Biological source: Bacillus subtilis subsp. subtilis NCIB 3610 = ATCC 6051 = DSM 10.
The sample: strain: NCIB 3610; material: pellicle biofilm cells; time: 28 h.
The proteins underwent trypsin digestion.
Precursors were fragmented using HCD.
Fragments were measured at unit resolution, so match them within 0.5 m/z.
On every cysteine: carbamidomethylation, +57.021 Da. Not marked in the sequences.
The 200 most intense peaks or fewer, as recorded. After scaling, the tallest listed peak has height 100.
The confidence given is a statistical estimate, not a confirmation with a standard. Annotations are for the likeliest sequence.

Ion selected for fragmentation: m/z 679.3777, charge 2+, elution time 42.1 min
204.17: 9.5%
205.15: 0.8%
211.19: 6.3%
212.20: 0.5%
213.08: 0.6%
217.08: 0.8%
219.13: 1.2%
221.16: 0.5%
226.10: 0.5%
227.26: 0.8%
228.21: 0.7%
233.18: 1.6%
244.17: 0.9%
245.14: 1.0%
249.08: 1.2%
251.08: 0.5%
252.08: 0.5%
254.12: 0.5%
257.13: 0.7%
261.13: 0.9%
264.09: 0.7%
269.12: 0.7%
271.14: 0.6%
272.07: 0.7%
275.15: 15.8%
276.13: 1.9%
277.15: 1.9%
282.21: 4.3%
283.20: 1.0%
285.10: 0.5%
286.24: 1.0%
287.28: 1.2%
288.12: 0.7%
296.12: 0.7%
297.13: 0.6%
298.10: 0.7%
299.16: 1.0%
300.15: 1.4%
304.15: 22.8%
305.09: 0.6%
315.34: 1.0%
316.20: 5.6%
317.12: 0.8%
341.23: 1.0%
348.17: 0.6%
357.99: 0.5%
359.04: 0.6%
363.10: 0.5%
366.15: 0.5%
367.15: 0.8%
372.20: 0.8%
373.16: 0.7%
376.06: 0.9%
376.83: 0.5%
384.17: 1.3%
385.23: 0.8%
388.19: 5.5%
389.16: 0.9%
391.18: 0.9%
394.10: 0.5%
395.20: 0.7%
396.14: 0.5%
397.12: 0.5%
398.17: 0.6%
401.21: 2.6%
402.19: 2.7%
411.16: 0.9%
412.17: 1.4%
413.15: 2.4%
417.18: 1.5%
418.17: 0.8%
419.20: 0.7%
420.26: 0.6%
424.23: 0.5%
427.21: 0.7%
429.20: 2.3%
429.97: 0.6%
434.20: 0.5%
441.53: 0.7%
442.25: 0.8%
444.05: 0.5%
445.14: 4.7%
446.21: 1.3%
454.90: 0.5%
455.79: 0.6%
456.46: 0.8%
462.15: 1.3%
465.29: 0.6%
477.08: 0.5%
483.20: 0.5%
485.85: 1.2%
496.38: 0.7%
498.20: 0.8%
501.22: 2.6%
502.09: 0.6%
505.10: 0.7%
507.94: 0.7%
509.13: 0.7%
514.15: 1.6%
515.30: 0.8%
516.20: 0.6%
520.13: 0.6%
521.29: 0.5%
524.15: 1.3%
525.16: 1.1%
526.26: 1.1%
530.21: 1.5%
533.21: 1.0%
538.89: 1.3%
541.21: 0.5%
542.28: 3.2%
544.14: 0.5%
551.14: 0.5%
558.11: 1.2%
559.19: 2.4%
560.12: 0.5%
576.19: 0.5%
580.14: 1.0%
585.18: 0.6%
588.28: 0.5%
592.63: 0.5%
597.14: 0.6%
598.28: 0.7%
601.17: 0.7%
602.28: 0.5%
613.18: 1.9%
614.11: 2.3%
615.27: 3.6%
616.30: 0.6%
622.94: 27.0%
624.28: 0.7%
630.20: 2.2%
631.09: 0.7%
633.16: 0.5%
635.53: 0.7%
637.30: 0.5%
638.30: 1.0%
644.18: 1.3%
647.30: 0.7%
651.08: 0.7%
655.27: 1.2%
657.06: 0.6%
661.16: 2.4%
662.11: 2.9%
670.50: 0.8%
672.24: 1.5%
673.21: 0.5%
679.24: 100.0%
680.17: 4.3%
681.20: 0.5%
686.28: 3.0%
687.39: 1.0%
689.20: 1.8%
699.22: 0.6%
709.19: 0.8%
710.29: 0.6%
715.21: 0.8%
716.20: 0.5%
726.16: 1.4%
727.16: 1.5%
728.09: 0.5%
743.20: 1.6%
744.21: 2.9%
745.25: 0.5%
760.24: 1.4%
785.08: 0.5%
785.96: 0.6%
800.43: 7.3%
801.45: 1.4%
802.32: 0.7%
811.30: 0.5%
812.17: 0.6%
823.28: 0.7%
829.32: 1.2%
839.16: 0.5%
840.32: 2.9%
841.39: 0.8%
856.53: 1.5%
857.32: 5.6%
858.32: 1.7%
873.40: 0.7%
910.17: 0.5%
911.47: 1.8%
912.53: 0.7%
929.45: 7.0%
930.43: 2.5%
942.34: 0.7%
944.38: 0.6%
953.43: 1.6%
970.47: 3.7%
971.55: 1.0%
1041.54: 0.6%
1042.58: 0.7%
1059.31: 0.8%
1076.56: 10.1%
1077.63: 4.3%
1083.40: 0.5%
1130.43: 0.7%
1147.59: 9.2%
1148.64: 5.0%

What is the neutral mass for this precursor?
That works out to 1356.741 Da: (m/z − 1.00728) × 2.

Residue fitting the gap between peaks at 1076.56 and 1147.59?
The gap equals 71.03 and corresponds to alanine (A), which has a residue mass of 71.04.

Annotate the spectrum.
ion	m/z
y2 +GK	204.17
y3 +A	275.15
y4 +I	388.19
y5 +L	501.22
y6 +N	615.27
y7 +A	686.28
y8 +N	800.43
y9 +E	929.45
y10 +F	1076.56
y11 +A	1147.59
y12^2+ +P	622.94
b2 +IP	211.19
b3 +A	282.21
b4 +F	429.20
b6 +EN	672.24
b8 +AN	857.32
b9 +L	970.47
y9-H2O	911.47
b6-NH3	655.27
b8-NH3	840.32
b9-NH3	953.43
a4	401.21
y4 iso1	389.16
y5 iso1	502.09
y6 iso1	616.30
b6 iso1	673.21
y7 iso1	687.39
y8 iso1	801.45
b8-NH3 iso1	841.39
b8 iso1	858.32
y9-H2O iso1	912.53
y9 iso1	930.43
b9 iso1	971.55
y10 iso1	1077.63
y11 iso1	1148.64

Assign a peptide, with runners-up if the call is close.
{"IPAFENANLIAGK": "99%"}